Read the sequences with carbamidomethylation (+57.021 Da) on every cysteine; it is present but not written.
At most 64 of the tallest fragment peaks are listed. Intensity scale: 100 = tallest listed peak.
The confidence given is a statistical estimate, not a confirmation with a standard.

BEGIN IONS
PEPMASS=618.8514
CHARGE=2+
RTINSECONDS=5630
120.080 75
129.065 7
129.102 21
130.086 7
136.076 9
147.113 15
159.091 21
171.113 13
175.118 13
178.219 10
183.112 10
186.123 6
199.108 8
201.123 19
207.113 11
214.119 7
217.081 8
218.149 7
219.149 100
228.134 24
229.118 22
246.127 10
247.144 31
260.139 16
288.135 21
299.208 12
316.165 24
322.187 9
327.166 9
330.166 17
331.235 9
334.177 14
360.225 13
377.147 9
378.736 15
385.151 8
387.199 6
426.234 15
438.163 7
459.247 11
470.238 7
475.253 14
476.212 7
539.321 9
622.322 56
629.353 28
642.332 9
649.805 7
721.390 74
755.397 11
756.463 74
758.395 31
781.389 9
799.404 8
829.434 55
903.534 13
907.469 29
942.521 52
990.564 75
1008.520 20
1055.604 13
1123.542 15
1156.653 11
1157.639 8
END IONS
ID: FVSFPTQVLAK, 99%
Modified residues: none
Precursor mass error: -2.6 ppm
Intensity explained: 41%
Bond coverage: 6 of 10
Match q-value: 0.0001
From protein: Adenosine 3'-phospho 5'-phosphosulfate transporter 1 (SLC35B2, Q8TB61)
Residues: 206-216
Species: Homo sapiens
Observed mass: 1235.688 Da
Order not shown by the fragments: F1-V2, P5-V8
Labelled peaks:
* 147.113 = y1
* 218.149 = y2
* 331.235 = y3
* 756.463 = y7
* 378.736 = y7++
* 903.534 = y8
* 990.564 = y9
* 247.144 = b2
* 334.177 = b3
* 129.102 = y1-H2O
* 130.086 = y1-NH3
* 201.123 = y2-NH3
* 316.165 = b3-H2O
* 219.149 = a2
* 327.166 = int PTQ
* 426.234 = int PTQV
* 539.321 = int PTQVL
* 120.080 = immonium F
Likely interfering peptide: IGGVQQDTILAEGLHFR, 3+, precursor 618.67. Ions: b2 171.113, y1 175.118, b3 228.134, y2 322.187, y3 459.247, y5 629.353, y6 758.395, y7 829.434, y8 942.521, y9 1055.604, y10 1156.653

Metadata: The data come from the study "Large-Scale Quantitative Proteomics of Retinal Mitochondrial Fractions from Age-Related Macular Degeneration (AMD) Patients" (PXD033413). Organism(s): Homo sapiens. Sample conditions: material: retinal pigment epithelium, organelle-enriched fraction; clinical group: no AMD (Minnesota Grading System stage 1). The protease used was trypsin. The data come from Orbitrap Fusion Lumos.